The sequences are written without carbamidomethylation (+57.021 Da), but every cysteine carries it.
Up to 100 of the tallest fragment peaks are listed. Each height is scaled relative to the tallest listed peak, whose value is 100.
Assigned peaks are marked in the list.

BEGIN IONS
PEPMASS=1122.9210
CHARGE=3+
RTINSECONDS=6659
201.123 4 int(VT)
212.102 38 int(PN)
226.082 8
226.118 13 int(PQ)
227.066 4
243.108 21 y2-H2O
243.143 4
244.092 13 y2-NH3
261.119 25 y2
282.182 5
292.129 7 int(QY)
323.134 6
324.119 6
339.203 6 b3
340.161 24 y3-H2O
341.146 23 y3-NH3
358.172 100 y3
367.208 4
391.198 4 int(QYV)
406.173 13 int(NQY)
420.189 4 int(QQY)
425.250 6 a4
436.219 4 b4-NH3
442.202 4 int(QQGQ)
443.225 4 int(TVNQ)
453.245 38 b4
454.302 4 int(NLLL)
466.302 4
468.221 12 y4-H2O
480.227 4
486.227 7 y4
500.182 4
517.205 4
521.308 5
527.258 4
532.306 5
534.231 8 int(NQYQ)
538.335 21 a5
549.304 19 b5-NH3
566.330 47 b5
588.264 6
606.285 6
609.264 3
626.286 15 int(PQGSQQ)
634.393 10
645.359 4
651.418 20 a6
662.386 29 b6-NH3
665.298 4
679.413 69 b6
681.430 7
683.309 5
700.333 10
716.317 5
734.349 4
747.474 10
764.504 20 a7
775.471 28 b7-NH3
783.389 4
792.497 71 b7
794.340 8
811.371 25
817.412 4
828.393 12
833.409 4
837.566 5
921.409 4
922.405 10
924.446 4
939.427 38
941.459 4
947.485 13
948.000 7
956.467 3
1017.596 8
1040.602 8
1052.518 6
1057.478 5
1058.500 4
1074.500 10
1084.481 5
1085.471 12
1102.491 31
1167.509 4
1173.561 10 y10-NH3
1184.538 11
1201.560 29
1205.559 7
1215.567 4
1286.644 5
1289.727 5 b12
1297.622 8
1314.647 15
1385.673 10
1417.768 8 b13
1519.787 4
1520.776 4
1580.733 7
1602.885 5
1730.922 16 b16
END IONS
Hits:
#1 LPQNLLLPQGSQQGQQYVLAVTVNQYQPNQ [90%]
Modified residues: none; Elemental formula: C149H236N42O47; Theoretical neutral mass: 3365.7368 Da; Share of listed intensity explained: 61%; Termini: one end was not made by the enzyme; Residues the ladder does not order: L1-Q3, P8-Q12, G14-Q16, Y17-Y26, N29-Q30

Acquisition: Sample conditions: organism: Cuerna striata; material: spermatostyles (pooled from several males); extract: SDS-PAGE gel slice, in-gel tryptic digest; fraction: gel slice 2. Protease used: trypsin. Data were collected on Orbitrap Fusion Lumos.